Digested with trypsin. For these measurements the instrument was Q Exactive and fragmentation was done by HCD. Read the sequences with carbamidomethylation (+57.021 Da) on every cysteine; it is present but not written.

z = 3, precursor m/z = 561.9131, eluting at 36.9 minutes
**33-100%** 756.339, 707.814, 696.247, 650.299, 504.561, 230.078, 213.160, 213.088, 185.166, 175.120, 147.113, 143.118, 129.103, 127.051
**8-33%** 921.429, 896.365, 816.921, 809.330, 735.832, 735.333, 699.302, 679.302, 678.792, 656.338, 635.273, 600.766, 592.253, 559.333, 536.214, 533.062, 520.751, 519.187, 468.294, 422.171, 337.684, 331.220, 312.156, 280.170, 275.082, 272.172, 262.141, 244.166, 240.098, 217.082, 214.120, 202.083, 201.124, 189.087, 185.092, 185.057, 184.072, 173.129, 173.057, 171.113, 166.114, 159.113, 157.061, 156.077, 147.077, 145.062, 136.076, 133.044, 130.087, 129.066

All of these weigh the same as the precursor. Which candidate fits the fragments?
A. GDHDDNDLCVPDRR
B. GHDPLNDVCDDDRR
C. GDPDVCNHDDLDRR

C, GDPDVCNHDDLDRR. Count of matched b and y ions: 5 for A, 3 for B and 12 for C.

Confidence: confident
Fragment annotation: Imm-C(cam) (133.044), a2+ (145.062), y2++ (166.114), b2+ (173.057), y1+ (175.120), y4++ (280.170), int PDV (312.156), y2+ (331.220), y5++ (337.684), y12+++ (504.561), y8++ (520.751), y4+ (559.333), y9-NH3++ (592.253), y9++ (600.766), y10++ (650.299), y11-NH3++ (699.302), y11++ (707.814), y12++ (756.339)